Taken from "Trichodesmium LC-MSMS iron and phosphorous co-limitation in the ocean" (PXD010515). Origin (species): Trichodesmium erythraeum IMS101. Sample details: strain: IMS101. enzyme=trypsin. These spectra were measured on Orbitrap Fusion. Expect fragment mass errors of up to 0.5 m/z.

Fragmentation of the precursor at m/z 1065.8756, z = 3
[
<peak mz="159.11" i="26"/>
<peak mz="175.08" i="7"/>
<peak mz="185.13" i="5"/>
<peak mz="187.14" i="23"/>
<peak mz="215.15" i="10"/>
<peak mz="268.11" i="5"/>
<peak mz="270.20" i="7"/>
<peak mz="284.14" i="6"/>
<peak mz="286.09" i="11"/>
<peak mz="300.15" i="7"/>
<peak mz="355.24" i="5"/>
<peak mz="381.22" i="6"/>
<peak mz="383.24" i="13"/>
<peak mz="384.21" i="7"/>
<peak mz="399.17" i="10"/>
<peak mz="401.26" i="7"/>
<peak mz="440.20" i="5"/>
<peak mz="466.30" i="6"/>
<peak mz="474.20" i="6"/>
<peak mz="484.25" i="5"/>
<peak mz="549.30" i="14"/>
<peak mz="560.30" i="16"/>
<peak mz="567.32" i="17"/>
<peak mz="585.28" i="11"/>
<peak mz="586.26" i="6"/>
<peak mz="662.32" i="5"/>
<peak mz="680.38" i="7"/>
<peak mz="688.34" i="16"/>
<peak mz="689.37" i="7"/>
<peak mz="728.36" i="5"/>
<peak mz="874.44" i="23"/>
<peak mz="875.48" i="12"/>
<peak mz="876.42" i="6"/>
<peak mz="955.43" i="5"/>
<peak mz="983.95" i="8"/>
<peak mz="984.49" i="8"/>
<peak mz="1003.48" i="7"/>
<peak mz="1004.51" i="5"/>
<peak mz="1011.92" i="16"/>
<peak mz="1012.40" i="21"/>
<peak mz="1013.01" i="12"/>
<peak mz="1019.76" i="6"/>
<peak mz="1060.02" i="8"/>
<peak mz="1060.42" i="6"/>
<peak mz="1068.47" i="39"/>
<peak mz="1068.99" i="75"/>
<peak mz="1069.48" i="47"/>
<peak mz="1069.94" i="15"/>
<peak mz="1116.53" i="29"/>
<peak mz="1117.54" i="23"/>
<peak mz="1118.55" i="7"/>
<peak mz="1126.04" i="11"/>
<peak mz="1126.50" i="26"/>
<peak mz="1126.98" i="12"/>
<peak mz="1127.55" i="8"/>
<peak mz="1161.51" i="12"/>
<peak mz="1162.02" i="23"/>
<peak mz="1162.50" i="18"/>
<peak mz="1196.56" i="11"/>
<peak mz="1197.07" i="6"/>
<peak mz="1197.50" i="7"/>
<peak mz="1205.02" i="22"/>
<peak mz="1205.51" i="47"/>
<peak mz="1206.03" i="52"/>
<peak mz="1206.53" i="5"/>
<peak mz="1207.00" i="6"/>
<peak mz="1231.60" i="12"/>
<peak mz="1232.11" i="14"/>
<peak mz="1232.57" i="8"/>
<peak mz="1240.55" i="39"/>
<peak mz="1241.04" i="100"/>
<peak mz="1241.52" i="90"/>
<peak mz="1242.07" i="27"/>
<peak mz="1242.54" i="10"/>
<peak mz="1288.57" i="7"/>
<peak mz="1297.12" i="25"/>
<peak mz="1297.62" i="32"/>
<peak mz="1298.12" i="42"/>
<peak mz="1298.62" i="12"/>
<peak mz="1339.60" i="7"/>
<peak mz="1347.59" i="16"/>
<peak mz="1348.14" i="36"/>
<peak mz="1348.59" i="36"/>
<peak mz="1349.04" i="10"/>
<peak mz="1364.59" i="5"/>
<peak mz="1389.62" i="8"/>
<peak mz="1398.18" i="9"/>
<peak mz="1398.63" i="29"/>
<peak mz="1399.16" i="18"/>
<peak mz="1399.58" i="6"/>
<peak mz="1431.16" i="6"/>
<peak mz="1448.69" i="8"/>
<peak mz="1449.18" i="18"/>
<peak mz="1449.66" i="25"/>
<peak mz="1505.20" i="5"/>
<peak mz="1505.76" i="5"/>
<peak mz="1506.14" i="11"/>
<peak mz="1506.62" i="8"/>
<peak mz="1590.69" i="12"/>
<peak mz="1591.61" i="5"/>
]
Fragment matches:
y1 +R: 175.08
y5: 560.30
y6 +Q: 688.34
y9 +ESV: 1003.48
y10 +L: 1116.53
y11 +D: 1231.60
y18 2+: 983.95
y19 2+ +G: 1012.40
y20 2+ +L: 1068.99
y21 2+ +D: 1126.50
y24 2+ +ASA: 1241.04
y25 2+ +I: 1297.62
y26 2+ +T: 1348.14
y27 2+ +T: 1398.63
y28 2+ +T: 1449.18
y29 2+ +L: 1505.20
b2 +SV: 187.14
b3 +L: 300.15
b4 +T: 401.26
b11: 1060.42
y2-NH3: 286.09
y3-NH3: 399.17
b4-H2O: 383.24
b5-H2O: 484.25
b6-H2O: 585.28
a2: 159.11
y8 or b9: 874.44
y22 2+ or b23 2+: 1161.51
y23 2+ or b24 2+: 1205.02
y6 iso1: 689.37
y9 iso1: 1004.51
y10 iso1: 1117.54
Putative IDs:
  SVLTTTIASADLGGRYPSSSDLESVQGSLQR, probability 99%
Modified residues: none; Theoretical neutral mass: 3194.6055 Da; Matched intensity: 40%; Bonds covered: 16 of 30; From protein: Phycobilisome protein (Tery_0983, Q117G1); Location: 3-33; Protein's organism: Trichodesmium erythraeum; Precursor neutral mass: 3194.605 Da; Order taken from the database: S1-V2, A8-A10, G14-S20, E23-V25, G27-Q30